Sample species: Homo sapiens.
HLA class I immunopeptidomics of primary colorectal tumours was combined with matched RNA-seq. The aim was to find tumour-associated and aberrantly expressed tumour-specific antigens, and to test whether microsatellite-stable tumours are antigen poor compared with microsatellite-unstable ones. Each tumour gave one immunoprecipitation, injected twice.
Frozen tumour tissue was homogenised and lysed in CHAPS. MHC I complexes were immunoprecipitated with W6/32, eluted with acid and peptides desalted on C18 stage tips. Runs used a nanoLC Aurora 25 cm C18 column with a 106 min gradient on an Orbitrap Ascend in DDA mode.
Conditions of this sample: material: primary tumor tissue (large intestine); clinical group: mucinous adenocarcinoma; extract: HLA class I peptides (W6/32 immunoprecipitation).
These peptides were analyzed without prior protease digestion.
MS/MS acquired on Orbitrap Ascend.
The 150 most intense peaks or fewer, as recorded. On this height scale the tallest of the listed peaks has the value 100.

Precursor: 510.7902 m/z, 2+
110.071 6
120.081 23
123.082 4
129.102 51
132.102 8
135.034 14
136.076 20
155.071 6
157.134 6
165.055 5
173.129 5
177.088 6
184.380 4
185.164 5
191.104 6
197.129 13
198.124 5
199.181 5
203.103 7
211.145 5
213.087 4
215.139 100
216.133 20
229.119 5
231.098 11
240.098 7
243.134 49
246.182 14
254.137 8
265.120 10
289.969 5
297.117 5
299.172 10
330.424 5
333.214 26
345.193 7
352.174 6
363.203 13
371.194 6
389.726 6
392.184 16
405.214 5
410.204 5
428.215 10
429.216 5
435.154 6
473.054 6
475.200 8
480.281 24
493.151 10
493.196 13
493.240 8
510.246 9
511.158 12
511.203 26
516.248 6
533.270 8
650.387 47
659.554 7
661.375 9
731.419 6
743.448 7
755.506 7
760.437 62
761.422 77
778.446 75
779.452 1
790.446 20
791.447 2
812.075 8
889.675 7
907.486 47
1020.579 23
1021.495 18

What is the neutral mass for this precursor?
Multiplying (m/z − 1.00728) by 2 gives a neutral mass of 1019.566 Da.

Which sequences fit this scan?
LEQGLFSKV
Est. probability: 99%

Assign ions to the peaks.
120.081 = imm. F, 198.124 = int(SK-H2O), 215.139 = a2, 216.133 = int(SK), 243.134 = b2, 246.182 = y2, 299.172 = int(QGL), 333.214 = y3, 345.193 = int(FSK-H2O), 363.203 = int(FSK), 371.194 = b3, 389.726 = y7 2+, 405.214 = int(GLFS), 410.204 = b4-H2O, 428.215 = b4, 429.216 = b4 M+1, 480.281 = y4, 650.387 = y6, 760.437 = y7-H2O, 761.422 = y7-NH3, 778.446 = y7, 779.452 = y7 M+1, 907.486 = y8, 1020.579 = parent

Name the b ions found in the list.
b2, b3 and b4.

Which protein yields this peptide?
Protein HTATIP2 (HTATIP2, Q9BUP3), residues 39 to 47.

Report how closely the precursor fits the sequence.
A theoretical m/z of 510.7898 puts the error at +0.7 ppm.